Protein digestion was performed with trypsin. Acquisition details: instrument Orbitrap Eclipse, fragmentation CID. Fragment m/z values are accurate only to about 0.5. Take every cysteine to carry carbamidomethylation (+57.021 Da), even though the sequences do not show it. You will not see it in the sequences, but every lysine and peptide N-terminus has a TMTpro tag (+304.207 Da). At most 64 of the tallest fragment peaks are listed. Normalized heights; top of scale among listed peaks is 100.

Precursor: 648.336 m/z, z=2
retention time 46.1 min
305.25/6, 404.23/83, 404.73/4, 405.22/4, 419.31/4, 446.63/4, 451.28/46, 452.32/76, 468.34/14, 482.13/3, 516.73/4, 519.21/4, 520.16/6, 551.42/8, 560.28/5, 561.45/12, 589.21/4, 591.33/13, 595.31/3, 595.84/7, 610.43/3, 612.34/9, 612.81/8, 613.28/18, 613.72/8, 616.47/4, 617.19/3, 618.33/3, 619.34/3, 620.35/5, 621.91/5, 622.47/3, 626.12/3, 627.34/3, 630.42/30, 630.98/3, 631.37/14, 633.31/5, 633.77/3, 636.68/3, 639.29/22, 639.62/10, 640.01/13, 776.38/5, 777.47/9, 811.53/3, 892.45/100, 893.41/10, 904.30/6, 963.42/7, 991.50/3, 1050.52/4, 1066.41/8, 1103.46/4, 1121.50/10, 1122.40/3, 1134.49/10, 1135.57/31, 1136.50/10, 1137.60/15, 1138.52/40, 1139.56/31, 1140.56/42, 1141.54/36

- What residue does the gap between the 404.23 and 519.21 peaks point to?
  The peaks are 114.98 apart, matching aspartate (D) with residue mass 115.03.

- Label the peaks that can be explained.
  404.23: y4, 519.21: y5 +D, 776.38: y7 +AW, 520.16: b2 +SQ, 591.33: b3 +A, 777.47: b4 +W, 892.45: b5 +D, 963.42: b6 +A, 1050.52: b7 +S, 1121.50: b8 +A, 1103.46: b8-H2O, 639.29: precursor-H2O 2+, 893.41: b5 M+1, 1122.40: b8 M+1

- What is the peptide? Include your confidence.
  SQAWDASAR
Estimated confidence: 0.99

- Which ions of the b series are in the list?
  b2, b3, b4, b5, b6, b7 and b8.

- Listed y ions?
  y4, y5 and y7.

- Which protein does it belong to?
  Deoxyguanosinetriphosphate triphosphohydrolase-like protein (KY5_2527c, A0A291Q7R7), residues 69 to 77.